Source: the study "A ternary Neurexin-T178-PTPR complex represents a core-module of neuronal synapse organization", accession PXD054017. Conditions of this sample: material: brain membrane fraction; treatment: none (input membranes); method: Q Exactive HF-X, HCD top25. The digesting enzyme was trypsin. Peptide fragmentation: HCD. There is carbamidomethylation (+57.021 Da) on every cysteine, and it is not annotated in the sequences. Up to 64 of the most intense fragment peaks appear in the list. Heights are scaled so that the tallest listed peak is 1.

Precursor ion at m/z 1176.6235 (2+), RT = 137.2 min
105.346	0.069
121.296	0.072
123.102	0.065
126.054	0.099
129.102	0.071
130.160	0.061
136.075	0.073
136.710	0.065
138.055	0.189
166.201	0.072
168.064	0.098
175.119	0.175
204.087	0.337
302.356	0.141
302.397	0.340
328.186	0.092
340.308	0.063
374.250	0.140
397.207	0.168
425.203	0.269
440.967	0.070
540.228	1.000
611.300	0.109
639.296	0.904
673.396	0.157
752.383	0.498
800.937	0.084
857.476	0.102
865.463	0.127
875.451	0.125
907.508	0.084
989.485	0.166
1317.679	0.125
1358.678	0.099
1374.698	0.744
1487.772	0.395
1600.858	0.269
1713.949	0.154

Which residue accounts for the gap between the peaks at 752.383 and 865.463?
The gap is 113.080, which matches leucine or isoleucine (L/I), residue mass 113.084.

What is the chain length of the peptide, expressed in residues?
Number of residues: 22.

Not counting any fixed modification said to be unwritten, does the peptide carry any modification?
Yes, the following: cyclisation to pyroglutamate on the N-terminus.

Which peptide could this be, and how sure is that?
[-17.0265]-QEAIDVLLLGNTLNSDLADKAR 0.99

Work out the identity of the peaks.
y1 175.119 | y3 374.250 | y6 673.396 | y8 875.451 | y9 989.485 | y12 1317.679 | y13 1374.698 | y14 1487.772 | y15 1600.858 | y15++ 800.937 | y16 1713.949 | y16++ 857.476 | b4 425.203 | b5 540.228 | b6 639.296 | b7 752.383 | b8 865.463 | a4 397.207 | a6 611.300 | int. IDV 328.186

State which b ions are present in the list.
b4, b5, b6, b7 and b8.

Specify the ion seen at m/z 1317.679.
m/z 1317.679 = y12; the last 12 residues (NTLNSDLADKAR), charge 1+.

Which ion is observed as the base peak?
It is b5 at m/z 540.228: the first 5 residues (QEAID), charge 1+.